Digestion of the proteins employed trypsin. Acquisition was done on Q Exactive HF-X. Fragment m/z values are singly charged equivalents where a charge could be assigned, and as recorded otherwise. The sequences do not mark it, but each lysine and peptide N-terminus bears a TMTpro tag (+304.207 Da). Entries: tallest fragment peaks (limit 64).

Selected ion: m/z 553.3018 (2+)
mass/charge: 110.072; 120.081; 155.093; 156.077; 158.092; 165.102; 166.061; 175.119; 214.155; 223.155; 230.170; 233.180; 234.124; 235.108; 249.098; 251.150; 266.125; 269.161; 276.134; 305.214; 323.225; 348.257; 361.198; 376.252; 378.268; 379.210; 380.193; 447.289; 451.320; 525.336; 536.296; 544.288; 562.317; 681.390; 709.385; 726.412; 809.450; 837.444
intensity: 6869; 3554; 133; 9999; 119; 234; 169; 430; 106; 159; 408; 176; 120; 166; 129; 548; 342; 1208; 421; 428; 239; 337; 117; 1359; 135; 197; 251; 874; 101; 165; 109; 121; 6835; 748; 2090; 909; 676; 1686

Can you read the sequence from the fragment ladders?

The precursor sits at m/z 553.3018 with charge 2+, so the neutral mass is 1104.589 Da.

In the y series, reading runs from the C-terminus and begins at water plus a proton (19.018):
y1 156.077: +137.059 = H
y2 269.161: +113.084 = L/I
y4 544.288: +275.127 = possibly F + Q
Last y ion to MH+: 561.31 = possibly A + W, or E + Q, after taking off the terminal +304.21

b ions in order from the N-terminus, measured from a proton (1.007):
b1 376.252: +375.245 = A with the terminal +304.21
b2 447.289: +71.037 = A
b3 562.317: +115.028 = D
b4 709.385: +147.068 = F
b5 837.444: +128.059 = Q
Step from the last b ion to MH+ less water: 250.14 = possibly H + L/I

The matching sequence is AADFQLH, which has a calculated mass of 1104.589 Da. The masses do not tell L from I, so that choice is not read from the ladders.

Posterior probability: 99%
Fragment assignments: 156.077 = y1+, 269.161 = y2+, 544.288 = y4+, 376.252 = b1+, 447.289 = b2+, 562.317 = b3+, 709.385 = b4+, 837.444 = b5+, 251.150 = y2-H2O+, 379.210 = y3-H2O+, 380.193 = y3-NH3+, 348.257 = a1+, 681.390 = a4+, 809.450 = a5+, 276.134 = internal FQ, 110.072 = H immonium, 120.081 = F immonium, 305.214 = tag ion